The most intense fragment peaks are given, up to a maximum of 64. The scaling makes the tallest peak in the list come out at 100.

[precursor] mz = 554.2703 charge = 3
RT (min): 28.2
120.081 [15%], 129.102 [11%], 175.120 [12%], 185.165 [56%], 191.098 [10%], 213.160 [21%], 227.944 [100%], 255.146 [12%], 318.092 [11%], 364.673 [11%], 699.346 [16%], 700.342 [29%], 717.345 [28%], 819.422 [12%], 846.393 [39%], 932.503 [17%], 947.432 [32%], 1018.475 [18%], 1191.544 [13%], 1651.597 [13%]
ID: IVLDSDATEYGGHQR
Reliability: 90%
Other candidates: none in contention
Elemental formula: C70H109N21O26 | Error: +2.3 ppm | Matched intensity: 46% | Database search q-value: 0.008 | Taxon: Heterocephalus glaber | Neutral mass: 1659.789 Da
Labelled peaks: y1 (175.120); y6 (717.345); y7 (846.393); y8 (947.432); y9 (1018.475); b2 (213.160); a2 (185.165); int. DSD (318.092)

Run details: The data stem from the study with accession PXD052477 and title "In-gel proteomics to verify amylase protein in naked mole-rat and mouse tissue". The study's record names Mus musculus and Heterocephalus glaber. The protease here was trypsin. Instrument and fragmentation method: Orbitrap Exploris 480, HCD.